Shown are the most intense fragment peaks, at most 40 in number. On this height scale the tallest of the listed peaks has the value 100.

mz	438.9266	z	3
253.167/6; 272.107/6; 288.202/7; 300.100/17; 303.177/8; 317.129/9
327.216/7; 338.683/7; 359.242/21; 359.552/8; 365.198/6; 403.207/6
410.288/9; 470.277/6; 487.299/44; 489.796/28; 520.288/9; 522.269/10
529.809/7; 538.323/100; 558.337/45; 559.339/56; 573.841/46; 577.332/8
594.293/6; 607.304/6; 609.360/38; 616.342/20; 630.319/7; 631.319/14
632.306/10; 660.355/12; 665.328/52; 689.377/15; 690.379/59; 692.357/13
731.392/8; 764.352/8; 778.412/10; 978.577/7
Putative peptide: PAAPPVEKPRPR (probable)
Mods: none; Formula: C59H99N19O15; Calculated monoisotopic mass: 1313.7568 Da; Error: +0.9 ppm; Explained intensity: 31%; Bonds covered: 5 of 11; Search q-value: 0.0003; Observed mass: 1313.758 Da; Specificity: one end was not made by the enzyme
Labelled peaks: y5++ = 327.216, y8++ = 489.796, y9-NH3++ = 529.809, y9++ = 538.323, y10++ = 573.841, y11++ = 609.360, y8 = 978.577

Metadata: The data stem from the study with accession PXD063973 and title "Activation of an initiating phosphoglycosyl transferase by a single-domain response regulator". The material is from Myxococcus xanthus DK 1622. The sample: strain: DK1622 background; material: cells. Digest: trypsin. Precursors were fragmented using HCD; instrument: Orbitrap Exploris 480.